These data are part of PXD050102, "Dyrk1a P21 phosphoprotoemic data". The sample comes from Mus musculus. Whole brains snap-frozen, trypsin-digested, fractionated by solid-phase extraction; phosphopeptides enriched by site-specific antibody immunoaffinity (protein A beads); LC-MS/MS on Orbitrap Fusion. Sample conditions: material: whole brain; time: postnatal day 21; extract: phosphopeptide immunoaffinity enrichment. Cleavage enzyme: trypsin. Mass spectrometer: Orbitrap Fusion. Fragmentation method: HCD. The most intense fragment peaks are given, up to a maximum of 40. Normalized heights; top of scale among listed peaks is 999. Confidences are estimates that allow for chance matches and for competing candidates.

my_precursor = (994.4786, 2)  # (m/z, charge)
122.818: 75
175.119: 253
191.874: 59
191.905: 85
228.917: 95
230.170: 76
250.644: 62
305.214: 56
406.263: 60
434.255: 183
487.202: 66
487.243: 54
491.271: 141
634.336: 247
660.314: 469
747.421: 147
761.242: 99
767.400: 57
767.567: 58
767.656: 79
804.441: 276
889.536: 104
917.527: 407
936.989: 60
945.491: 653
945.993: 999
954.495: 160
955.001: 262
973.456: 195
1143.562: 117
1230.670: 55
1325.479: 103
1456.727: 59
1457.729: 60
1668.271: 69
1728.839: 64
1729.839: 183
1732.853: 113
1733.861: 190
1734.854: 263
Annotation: 175.119 y1 +R, 660.314 y5, 434.255 b1 +[+304.2071]-E, 634.336 b3 +AE, 747.421 b4 +L, 804.441 b5 +G, 917.527 b6 +L, 973.456 y8-H3PO4, 1143.562 y10-H3PO4, 1456.727 y13-H3PO4, 1230.670 b9-H3PO4, 406.263 a1, 889.536 a6, 945.491 prec-H3PO4++, 305.214 tag ion, 945.993 prec-H3PO4++ isotope, 1457.729 y13-H3PO4 isotope
Likeliest peptide: [+304.2071]-EAELGLPFS[+79.9663]PLC[+57.0215]DR (almost certain)
Modified residues: a TMTpro tag on the N-terminus, phosphorylation on S9 and carbamidomethylation on C12 | Elemental formula: C78[13C]7H136N19[15N]2O29PS | Monoisotopic mass: 1986.9447 Da | Precursor error: -1.0 ppm | Explained intensity: 64% | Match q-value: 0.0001 | Observed mass: 1986.943 Da